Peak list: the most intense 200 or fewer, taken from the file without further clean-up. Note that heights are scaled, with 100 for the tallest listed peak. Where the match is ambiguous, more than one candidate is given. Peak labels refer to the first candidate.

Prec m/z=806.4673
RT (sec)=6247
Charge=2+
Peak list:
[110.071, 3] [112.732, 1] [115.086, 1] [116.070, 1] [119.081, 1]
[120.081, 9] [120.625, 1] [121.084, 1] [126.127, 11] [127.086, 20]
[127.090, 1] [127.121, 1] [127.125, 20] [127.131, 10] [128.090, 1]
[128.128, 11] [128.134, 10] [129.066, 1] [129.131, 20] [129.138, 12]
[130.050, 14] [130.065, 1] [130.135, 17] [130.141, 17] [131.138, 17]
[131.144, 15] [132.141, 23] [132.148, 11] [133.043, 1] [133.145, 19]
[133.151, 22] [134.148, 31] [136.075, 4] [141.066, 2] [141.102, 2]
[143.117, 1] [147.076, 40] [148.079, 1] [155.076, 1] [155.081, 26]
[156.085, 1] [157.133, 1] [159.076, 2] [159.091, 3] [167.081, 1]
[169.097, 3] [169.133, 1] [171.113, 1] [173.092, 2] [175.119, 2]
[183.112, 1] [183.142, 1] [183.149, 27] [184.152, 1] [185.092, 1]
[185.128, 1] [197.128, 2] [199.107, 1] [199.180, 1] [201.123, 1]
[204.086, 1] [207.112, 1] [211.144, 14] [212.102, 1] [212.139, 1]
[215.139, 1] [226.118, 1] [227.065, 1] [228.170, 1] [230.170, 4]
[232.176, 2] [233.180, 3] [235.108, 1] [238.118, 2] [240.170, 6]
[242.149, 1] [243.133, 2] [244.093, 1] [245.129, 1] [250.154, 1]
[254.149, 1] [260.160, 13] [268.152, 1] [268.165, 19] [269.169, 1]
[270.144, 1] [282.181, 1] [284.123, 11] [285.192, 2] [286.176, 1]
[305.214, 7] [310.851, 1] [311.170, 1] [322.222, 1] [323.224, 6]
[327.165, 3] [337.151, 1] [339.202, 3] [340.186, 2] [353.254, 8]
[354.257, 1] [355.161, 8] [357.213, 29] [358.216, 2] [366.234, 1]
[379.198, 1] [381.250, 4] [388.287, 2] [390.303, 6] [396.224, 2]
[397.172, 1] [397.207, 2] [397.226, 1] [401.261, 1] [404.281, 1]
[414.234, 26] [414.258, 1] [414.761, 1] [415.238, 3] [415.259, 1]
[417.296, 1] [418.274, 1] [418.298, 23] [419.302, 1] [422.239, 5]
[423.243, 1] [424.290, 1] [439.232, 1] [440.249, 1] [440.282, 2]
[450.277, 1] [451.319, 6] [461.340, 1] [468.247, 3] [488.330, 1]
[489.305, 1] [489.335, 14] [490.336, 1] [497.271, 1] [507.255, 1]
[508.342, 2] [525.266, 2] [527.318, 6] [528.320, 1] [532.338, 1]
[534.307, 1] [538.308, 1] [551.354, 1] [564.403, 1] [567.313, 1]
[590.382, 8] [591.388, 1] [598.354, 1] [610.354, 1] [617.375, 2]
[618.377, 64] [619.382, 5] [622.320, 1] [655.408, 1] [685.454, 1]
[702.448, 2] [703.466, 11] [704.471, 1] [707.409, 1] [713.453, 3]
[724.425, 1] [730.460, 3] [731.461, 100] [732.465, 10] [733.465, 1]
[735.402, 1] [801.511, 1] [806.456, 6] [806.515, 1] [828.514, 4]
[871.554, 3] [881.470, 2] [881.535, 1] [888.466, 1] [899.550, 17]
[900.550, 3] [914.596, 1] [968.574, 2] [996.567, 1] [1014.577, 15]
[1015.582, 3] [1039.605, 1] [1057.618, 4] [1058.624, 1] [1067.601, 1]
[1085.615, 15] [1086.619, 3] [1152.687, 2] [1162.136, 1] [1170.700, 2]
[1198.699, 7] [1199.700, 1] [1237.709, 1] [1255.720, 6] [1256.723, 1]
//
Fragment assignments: b4+ = 731.461 | b3+ = 618.377 | y1+ = 147.076 | reporter = 134.148 | y3+ = 357.213 | LP-CO internal = 183.149 | GP internal = 155.081 | y4+ = 414.234 | b1+ = 418.298 | reporter = 132.141 | reporter = 133.151 | reporter = 129.131 | reporter = 127.125 | GP-CO internal = 127.086 | reporter = 133.145 | LGP internal = 268.165 | reporter = 130.135 | b6+ = 899.550 | reporter = 131.138 | reporter = 130.141 | b7+ = 1014.577 | b8+ = 1085.615 | reporter = 131.144 | LP internal = 211.144 | b2+ = 489.335 | y2+ = 260.160 | reporter = 129.138 | a4+ = 703.466 | reporter = 128.128 | reporter = 132.148 | PAD internal = 284.123 | reporter = 126.127 | b4+ M+1 = 732.465 | reporter = 128.134 | reporter = 127.131 | PADA internal = 355.161 | a3+ = 590.382 | tag ion = 305.214 | b9+ = 1198.699 | b10+ = 1255.720 | a1+ = 390.303 | y5+ = 527.318 | b3+ M+1 = 619.382 | a8+ = 1057.618 | b5+ = 828.514 | LGPL internal = 381.250 | PA internal = 169.097 | y3-H2O+ = 339.202 | y4+ M+1 = 415.238 | a6+ = 871.554 | b8+ M+1 = 1086.619 | b7+ M+1 = 1015.582 | PADAL internal = 468.247 | b6+ M+1 = 900.550 | b4-H2O+ = 713.453 | y3+ M+1 = 358.216 | y9+ = 881.470 | y4-NH3+ = 397.207 | y2-NH3+ = 243.133 | y3-NH3+ = 340.186 | a9+ = 1170.700 | y4-H2O+ = 396.224 | PADALG internal = 525.266 | PA-CO internal = 141.102 | b10+ M+1 = 1256.723 | a2+ = 461.340 | LP-CO internal M+1 = 184.152 | LG-CO internal = 143.117 | a8+ M+1 = 1058.624 | LGP internal M+1 = 269.169 | y2-H2O+ = 242.149 | b10-H2O+ = 1237.709 | b6-H2O+ = 881.535 | reporter = 127.121 | LG internal = 171.113 | b2+ M+1 = 490.336 | b9+ M+1 = 1199.700 | y5+ M+1 = 528.320 | GP internal M+1 = 156.085 | b8-H2O+ = 1067.601 | a3+ M+1 = 591.388 | y6+ = 598.354 | y1+ M+1 = 148.079 | AL internal = 185.128 | AL-CO internal = 157.133 | b1+ M+1 = 419.302 | a4+ M+1 = 704.471 | LPA internal = 282.181 | y4-H2O+ M+1 = 397.226 | y1-H2O+ = 129.066 | b4+ M+2 = 733.465 | b7-H2O+ = 996.567
First choice: (+304.21)-LAELPADALGPLQ
Confidence in the match: 99%
Alternatives: none found
Modified residues: a TMTpro tag on the N-terminus; Intensity explained: 83%; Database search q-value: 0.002; Protein: Insulin-like growth factor-binding protein complex acid labile subunit (IGFALS, P35858); Protein positions: 470-482; Neutral mass: 1610.920 Da; Order not shown by the fragments: none

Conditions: Taxon: Homo sapiens. Proteins were subjected to digestion with trypsin. Instrument = Orbitrap Exploris 480; fragmentation = HCD.